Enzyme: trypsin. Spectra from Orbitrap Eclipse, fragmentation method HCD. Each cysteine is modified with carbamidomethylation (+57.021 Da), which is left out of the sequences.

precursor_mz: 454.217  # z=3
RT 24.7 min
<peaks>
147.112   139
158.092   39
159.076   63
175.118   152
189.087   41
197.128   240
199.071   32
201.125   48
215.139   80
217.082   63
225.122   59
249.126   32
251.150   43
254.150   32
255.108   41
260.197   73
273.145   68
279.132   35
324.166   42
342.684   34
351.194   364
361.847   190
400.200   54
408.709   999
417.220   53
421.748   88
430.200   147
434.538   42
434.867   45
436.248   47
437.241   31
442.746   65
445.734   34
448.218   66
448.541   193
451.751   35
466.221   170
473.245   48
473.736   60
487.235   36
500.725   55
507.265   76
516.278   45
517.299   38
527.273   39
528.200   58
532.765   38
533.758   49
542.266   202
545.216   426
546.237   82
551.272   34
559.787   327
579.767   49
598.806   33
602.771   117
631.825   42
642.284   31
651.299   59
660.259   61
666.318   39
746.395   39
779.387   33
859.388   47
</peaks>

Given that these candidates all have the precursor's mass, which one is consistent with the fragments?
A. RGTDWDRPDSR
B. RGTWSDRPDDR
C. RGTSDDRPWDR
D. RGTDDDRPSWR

It's D: RGTDDDRPSWR. b and y ion matches: 5 for A, 3 for B, 3 for C and 10 for D.

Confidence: 0.99
Assigned peaks: 175.118: y1, 273.145: y4++, 351.194: y5++, 408.709: y6++, 466.221: y7++, 602.771: y10++, 158.092: b3++, 430.200: b4, 660.259: b6, 500.725: b9++, 527.273: y4-H2O, 342.684: y5-NH3++, 400.200: y6-NH3++, 528.200: b5-NH3, 448.541: parent-NH3+++, 159.076: GT internal, 189.087: TD-CO internal, 199.071: TD-H2O internal, 217.082: TD internal